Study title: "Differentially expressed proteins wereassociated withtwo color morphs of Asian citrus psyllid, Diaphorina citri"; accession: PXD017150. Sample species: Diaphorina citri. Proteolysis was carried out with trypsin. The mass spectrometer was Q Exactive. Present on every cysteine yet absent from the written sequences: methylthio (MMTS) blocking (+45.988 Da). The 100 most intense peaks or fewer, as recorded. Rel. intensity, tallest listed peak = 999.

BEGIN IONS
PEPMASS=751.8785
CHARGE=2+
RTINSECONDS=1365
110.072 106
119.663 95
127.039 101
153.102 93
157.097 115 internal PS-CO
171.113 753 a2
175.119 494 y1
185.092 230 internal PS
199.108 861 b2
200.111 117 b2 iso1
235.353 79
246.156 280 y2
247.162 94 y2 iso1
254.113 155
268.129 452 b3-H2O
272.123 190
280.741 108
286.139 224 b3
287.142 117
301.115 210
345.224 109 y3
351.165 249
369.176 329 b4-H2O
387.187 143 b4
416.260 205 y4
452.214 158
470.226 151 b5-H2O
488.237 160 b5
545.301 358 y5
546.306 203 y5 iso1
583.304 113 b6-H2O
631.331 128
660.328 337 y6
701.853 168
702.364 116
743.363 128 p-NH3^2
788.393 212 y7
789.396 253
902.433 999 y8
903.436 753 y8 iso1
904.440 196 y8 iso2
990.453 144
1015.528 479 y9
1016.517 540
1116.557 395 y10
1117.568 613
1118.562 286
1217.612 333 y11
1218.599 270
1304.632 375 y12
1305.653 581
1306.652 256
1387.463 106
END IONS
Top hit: TPSTTLNQDEAVAR
Reliability: 0.99
Molecular formula: C61H103N19O25 | Calculated mass: 1501.7372 Da | Error: +3.5 ppm | Bond coverage: 12 of 13 | From protein: Heat shock 70 kDa protein 4 (LOC103510885, A0A3Q0IWK1) | Residues: 362-375 | Species: Diaphorina citri | Precursor neutral mass: 1501.742 Da | Order not shown by the fragments: T1-P2